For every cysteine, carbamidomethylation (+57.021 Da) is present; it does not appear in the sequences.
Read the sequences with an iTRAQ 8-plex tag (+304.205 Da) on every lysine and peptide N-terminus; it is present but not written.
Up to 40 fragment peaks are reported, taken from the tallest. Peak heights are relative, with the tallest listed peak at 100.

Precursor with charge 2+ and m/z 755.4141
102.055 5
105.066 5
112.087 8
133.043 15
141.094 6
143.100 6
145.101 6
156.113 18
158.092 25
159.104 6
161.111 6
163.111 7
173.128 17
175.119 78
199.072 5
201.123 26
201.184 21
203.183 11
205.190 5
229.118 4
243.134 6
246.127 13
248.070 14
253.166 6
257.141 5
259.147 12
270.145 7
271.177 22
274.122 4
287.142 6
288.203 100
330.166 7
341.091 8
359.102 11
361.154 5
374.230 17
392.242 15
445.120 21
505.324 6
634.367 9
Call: SLESCLLDLR
Assignment confidence: 0.99
Competing matches: n/a
Mods: only the fixed ones
Monoisotopic mass: 1508.8175 Da
Precursor error: -2.6 ppm
Bond coverage: 5 of 9
Precursor neutral mass: 1508.814 Da
Order not shown by the fragments: S4-D8
Fragment matches:
102.055 5 imm E
105.066 5 ?
112.087 8 imm R-NH3
133.043 15 imm C(cam)
141.094 6 ?
143.100 6 ?
145.101 6 ?
156.113 18 ?
158.092 25 y1-NH3
159.104 6 ?
161.111 6 ?
163.111 7 ?
173.128 17 ?
175.119 78 y1
199.072 5 ?
201.123 26 LD-CO internal
201.184 21 ?
203.183 11 ?
205.190 5 ?
229.118 4 LD internal
243.134 6 LE internal
246.127 13 CL-CO internal
248.070 14 SC internal
253.166 6 ?
257.141 5 ?
259.147 12 ?
270.145 7 ?
271.177 22 y2-NH3
274.122 4 CL internal
287.142 6 ?
288.203 100 y2
330.166 7 LES internal
341.091 8 ?
359.102 11 ?
361.154 5 SCL internal
374.230 17 ?
392.242 15 b1
445.120 21 ?
505.324 6 b2
634.367 9 b3

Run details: Material from Rattus rattus was analysed. Recorded for this sample: material: INS-1E insulinoma cells; strain: INS-1E. The proteins were cleaved with trypsin. Mass spectrometer: LTQ Orbitrap Velos. Fragmentation method: HCD.